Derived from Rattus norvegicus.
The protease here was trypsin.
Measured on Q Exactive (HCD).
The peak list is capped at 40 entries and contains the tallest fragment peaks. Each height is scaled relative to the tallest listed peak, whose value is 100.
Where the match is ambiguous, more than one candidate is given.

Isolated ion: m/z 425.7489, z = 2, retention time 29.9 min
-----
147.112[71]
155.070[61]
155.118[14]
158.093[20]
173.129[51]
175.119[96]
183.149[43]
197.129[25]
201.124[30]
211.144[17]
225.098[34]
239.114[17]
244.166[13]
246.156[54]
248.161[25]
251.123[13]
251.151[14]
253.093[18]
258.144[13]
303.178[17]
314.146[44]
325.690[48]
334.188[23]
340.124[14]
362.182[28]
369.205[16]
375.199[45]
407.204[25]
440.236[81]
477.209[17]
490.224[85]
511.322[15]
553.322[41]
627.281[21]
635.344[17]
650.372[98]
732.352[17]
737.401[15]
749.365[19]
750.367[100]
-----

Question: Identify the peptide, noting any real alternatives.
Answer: LSPLHQR, firm, 99%

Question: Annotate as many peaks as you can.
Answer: 158.093 = y1-NH3; 173.129 = a2; 175.119 = y1; 201.124 = b2; 303.178 = y2; 325.690 = y5++; 369.205 = y6++; 440.236 = y3; 553.322 = y4; 650.372 = y5; 737.401 = y6